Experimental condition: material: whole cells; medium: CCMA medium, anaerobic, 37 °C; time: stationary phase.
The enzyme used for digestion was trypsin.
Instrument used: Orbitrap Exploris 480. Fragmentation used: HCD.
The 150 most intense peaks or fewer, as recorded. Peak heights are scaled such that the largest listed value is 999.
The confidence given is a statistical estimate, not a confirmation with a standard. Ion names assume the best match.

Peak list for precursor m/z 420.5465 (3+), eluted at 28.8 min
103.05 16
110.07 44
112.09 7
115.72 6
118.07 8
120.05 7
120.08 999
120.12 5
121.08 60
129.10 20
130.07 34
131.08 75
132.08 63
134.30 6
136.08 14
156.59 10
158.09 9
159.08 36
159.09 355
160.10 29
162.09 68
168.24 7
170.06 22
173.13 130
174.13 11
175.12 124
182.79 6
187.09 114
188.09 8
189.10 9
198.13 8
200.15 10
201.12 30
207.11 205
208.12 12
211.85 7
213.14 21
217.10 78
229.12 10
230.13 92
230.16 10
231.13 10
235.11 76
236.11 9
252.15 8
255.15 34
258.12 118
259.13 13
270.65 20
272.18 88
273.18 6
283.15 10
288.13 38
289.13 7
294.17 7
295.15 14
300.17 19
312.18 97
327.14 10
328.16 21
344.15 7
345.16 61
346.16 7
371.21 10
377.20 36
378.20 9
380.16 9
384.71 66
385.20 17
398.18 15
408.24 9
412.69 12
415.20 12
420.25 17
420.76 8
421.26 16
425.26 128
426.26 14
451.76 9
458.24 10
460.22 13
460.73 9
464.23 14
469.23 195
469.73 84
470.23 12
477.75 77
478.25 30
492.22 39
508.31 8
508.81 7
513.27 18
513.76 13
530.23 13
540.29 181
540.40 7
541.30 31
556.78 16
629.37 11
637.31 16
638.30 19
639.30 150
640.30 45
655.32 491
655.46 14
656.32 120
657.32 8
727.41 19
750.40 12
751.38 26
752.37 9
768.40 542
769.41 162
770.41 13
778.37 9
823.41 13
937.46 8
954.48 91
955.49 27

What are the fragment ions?
mz,ion
120.08,immonium F
768.40,y_6
655.32,y_5
159.09,immonium W
207.11,a_2
469.23,y_7-NH3(2+)
540.29,y_4
769.41,y_6 M+1
425.26,y_3
175.12,y_1
656.32,y_5 M+1
258.12,internal AW
312.18,y_2
230.13,internal AW-CO
954.48,y_7
272.18,internal WL-CO
469.73,y_7-NH3(2+) M+1
217.10,b_2-H2O
477.75,y_7(2+)
235.11,b_2
131.08,internal SA-CO
384.71,y_6(2+)
345.16,internal SAW
121.08,immonium F M+1
110.07,immonium H
492.22,b_4
288.13,b_3-H2O
159.08,internal SA
541.30,y_4 M+1
478.25,y_7(2+) M+1
201.12,internal LD-CO
160.10,immonium W M+1
955.49,y_7 M+1
751.38,y_6-NH3
213.14,y_3(2+)
328.16,y_5(2+)
270.65,y_4(2+)
638.30,y_5-NH3
300.17,internal WL
513.27,y_8(2+)
385.20,y_6(2+) M+1
637.31,y_5-H2O
556.78,y_9(2+)
295.15,y_2-NH3
464.23,a_4
426.26,y_3 M+1
259.13,internal AW M+1
530.23,internal WLDD
770.41,y_6 M+2
513.76,y_8(2+) M+1
208.12,a_2 M+1
750.40,y_6-H2O
470.23,y_7-NH3(2+) M+2
229.12,internal LD
156.59,y_2(2+)
458.24,internal SAWL
231.13,internal AW-CO M+1
327.14,internal SAW-H2O
158.09,y_1-NH3
236.11,b_2 M+1
408.24,y_3-NH3
937.46,y_7-NH3
346.16,internal SAW M+1
344.15,internal LDD
112.09,immonium R-NH3
294.17,y_2-H2O
273.18,internal WL-CO M+1

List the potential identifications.
FSAWLDDIHR
Match confidence: secure

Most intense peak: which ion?
That peak, m/z 120.08, is immonium F: the immonium ion of phenylalanine.